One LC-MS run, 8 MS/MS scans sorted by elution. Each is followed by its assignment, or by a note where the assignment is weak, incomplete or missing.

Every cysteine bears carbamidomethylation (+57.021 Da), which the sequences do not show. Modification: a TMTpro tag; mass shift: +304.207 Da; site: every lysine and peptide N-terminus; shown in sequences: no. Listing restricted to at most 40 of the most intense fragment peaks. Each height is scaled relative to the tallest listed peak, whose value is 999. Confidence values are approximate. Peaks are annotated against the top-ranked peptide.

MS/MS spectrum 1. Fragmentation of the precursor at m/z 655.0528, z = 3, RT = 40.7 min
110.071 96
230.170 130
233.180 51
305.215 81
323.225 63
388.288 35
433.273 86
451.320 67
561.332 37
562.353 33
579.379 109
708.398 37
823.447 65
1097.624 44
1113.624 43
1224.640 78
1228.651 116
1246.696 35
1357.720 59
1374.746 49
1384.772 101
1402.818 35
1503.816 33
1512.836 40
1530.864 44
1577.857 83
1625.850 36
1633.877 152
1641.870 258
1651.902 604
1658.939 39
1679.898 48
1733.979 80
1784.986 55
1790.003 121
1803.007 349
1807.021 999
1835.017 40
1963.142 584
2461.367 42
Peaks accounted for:
  451.320 y1 +K
  579.379 y2 +Q
  823.447 y4 +ED
  1402.818 y6 +FK
  1530.864 y7 +Q
  433.273 b1 +Q
  561.332 b2 +Q
  708.398 b3 +F
  1384.772 b6 +KED
  1512.836 b7 +Q
  562.353 y2-NH3
  1963.142 p
  305.215 cleaved tag
Likeliest peptide: QQFKEDQK
Assignment confidence: good
Monoisotopic mass: 1962.1356 Da | Cleavages seen: 6 of 7 | Source protein: RCG25289 (Epm2aip1, A6I3J2)

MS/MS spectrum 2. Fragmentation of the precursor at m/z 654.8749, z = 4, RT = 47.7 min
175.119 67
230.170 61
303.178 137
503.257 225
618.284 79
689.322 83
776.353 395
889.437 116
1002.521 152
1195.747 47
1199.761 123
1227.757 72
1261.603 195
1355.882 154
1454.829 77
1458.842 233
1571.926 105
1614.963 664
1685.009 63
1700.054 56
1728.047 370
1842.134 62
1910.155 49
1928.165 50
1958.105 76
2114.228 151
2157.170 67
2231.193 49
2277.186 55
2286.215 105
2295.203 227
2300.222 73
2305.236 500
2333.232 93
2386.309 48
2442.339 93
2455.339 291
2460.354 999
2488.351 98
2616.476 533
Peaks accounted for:
  175.119 y1 +R
  303.178 y2 +Q
  503.257 y4 +AE
  618.284 y5 +D
  689.322 y6 +A
  776.353 y7 +S
  889.437 y8 +I
  1002.521 y9 +L
  1261.603 y12 +GSD
  1355.882 b4
  1614.963 b7 +GSD
  1728.047 b8 +L
  1928.165 b10 +IS
  2114.228 b12 +AD
  1910.155 b10-H2O
  1700.054 a8
  2616.476 p
Likeliest peptide: KKADGSDLISADAEQR
Assignment confidence: firm
Monoisotopic mass: 2615.4700 Da | Cleavages seen: 9 of 15

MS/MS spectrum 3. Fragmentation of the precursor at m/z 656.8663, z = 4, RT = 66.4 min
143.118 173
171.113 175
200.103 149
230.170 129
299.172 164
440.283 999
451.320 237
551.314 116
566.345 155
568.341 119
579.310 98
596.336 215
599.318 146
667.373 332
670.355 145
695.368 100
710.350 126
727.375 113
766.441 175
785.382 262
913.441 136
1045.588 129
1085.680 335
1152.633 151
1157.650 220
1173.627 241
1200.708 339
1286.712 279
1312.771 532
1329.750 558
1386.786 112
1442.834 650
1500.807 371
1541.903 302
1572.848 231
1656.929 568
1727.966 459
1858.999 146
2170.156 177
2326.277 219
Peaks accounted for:
  451.320 y1 +K
  566.345 y2 +D
  1085.680 y4 +SK
  1200.708 y5 +D
  1329.750 y6 +E
  1442.834 y7 +L
  1541.903 y8 +V
  1656.929 y9 +D
  1727.966 y10 +A
  1858.999 y11 +M
  766.441 b4
Likeliest peptide: VAQYMADVLEDSKDK
Assignment confidence: firm
Monoisotopic mass: 2623.4349 Da | Cleavages seen: 10 of 14 | Source protein: V-type proton ATPase subunit C 1 (Atp6v1c1, Q5FVI6)

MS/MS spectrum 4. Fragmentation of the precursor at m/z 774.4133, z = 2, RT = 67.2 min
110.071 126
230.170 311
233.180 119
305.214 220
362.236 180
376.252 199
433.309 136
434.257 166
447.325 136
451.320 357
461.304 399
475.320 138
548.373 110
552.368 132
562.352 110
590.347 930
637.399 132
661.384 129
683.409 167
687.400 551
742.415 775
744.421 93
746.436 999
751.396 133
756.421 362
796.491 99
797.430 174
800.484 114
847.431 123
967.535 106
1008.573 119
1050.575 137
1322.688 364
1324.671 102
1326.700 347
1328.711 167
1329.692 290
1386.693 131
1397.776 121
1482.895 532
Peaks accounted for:
  451.320 y1 +K
  637.399 y2 +W
  797.430 y3 +C
  967.535 y5 +GL
  434.257 b1 +E
  751.396 b4 +M[Oxidation]GL
  433.309 y1-H2O
  1050.575 y6-CH4SO
  687.400 b4-CH4SO
  847.431 b5-CH4SO
  742.415 p-CH4SO++
  305.214 cleaved tag
Likeliest peptide: EM[Oxidation]GLCWK
Assignment confidence: good
Monoisotopic mass: 1546.8133 Da | Cleavages seen: 5 of 6 | Source protein: N-acylneuraminate cytidylyltransferase (Cmas, P69060)

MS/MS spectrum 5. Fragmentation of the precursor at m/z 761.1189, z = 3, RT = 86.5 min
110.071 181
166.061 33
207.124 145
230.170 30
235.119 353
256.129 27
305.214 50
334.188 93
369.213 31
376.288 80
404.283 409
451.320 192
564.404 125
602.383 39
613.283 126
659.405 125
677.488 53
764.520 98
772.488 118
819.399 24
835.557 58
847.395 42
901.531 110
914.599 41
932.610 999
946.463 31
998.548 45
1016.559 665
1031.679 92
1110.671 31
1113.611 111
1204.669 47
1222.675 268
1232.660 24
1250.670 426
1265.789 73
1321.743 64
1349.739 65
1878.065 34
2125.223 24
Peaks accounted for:
  451.320 y1 +K
  564.404 y2 +L
  677.488 y3 +L
  764.520 y4 +S
  835.557 y5 +A
  932.610 y6 +P
  1031.679 y7 +V
  1265.789 y9 +PH
  1878.065 y15
  404.283 b1 +V
  602.383 b3 +PT
  659.405 b4 +G
  772.488 b5 +L
  901.531 b6 +E
  1016.559 b7 +D
  1113.611 b8 +P
  1250.670 b9 +H
  1349.739 b10 +V
  914.599 y6-H2O
  998.548 b7-H2O
  1232.660 b9-H2O
  376.288 a1
  1222.675 a9
  1321.743 a10
  207.124 internal-PH-CO
  235.119 internal-PH
  256.129 internal-PTG
  334.188 internal-PHV
  369.213 internal-PTGL
  613.283 internal-PTGLED
  110.071 Imm-H
  305.214 cleaved tag
Likeliest peptide: VPTGLEDPHVPASLLK
Assignment confidence: firm
Monoisotopic mass: 2280.3339 Da | Cleavages seen: 14 of 15 | Source protein: Rho GTPase-activating protein 39 (Arhgap39, A6HSD4)

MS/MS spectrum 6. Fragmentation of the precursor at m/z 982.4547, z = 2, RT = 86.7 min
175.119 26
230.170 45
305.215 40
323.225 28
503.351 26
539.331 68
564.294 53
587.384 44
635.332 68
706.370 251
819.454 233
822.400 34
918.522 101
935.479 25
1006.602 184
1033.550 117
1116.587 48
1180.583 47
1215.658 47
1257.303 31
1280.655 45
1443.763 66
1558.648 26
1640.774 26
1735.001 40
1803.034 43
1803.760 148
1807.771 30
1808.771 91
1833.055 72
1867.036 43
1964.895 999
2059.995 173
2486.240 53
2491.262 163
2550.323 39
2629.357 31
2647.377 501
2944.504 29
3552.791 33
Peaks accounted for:
  175.119 y1 +R
  1558.648 y12
  305.215 cleaved tag
Likeliest peptide: TACGFCFVEYYSR
Assignment confidence: tentative

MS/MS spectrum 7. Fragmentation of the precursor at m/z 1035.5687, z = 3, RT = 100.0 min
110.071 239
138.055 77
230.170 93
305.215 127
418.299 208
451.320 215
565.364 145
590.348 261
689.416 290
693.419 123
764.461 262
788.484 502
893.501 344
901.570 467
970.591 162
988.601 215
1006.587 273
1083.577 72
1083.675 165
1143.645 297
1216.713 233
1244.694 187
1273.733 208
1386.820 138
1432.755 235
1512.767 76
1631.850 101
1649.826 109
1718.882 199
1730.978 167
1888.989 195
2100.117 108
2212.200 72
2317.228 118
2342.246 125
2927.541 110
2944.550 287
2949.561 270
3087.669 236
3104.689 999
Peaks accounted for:
  451.320 y1 +K
  565.364 y2 +N
  693.419 y3 +Q
  764.461 y4 +A
  893.501 y5 +E
  1006.587 y6 +L
  1143.645 y7 +H
  1244.694 y8 +T
  1432.755 y10 +GM
  1631.850 y12 +AQ
  1718.882 y13 +S
  1888.989 y15 +GI
  2317.228 y19
  418.299 b1 +I
  590.348 b3 +GD
  689.416 b4 +V
  788.484 b5 +V
  901.570 b6 +L
  988.601 b7 +S
  1216.713 b9 +ID
  1273.733 b10 +G
  1386.820 b11 +I
  2212.200 b19
  970.591 b7-H2O
  1083.675 b8-H2O
  3104.689 p
  110.071 Imm-H
  305.215 cleaved tag
Likeliest peptide: IGDVVLSIDGISAQGMTHLEAQNK
Assignment confidence: firm
Monoisotopic mass: 3103.6833 Da | Cleavages seen: 19 of 23

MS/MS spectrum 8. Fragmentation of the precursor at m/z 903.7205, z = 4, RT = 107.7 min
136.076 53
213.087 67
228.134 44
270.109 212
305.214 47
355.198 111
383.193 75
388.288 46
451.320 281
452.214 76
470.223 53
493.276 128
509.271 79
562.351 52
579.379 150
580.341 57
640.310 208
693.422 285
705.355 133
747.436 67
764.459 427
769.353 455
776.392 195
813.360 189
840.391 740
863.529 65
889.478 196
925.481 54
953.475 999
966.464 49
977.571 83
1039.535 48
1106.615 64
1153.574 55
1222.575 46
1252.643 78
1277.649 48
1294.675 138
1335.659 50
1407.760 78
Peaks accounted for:
  451.320 y1 +K
  579.379 y2 +Q
  693.422 y3 +N
  764.459 y4 +A
  863.529 y5 +V
  977.571 y6 +N
  1106.615 y7 +E
  1294.675 y9 +GM
  1407.760 y10 +L
  493.276 b2 +GM
  640.310 b3 +M[Oxidation]
  769.353 b4 +E
  840.391 b5 +A
  953.475 b6 +L
  1222.575 b9 +PDG
  1335.659 b10 +L
  562.351 y2-NH3
  747.436 y4-NH3
  1277.649 y9-NH3
  705.355 b4-CH4SO
  776.392 b5-CH4SO
  889.478 b6-CH4SO
  925.481 a6
  213.087 internal-PD
  228.134 internal-LN
  270.109 internal-PDG
  383.193 internal-LPDG
  470.223 internal-PDGLS
  305.214 cleaved tag
Likeliest peptide: GMM[Oxidation]EALPDGLSVEDILNVLGMENVANQK
Assignment confidence: tentative
Not ruled out: GM[Oxidation]MEALPDGLSVEDILNVLGMENVANQK [tentative]

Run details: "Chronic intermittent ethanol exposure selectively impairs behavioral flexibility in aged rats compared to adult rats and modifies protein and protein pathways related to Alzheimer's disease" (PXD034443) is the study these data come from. The sample derives from Rattus norvegicus. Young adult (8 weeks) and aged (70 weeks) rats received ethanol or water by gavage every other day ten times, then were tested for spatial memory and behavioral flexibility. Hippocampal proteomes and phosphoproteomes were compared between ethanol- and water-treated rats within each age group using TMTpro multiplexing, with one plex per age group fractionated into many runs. Sample conditions: material: hippocampus; time: young adult (8 weeks old at start); tmt mix: ethanol gavage and water gavage rats; fraction: 6. Cleaved with trypsin. Instrument = Q Exactive HF.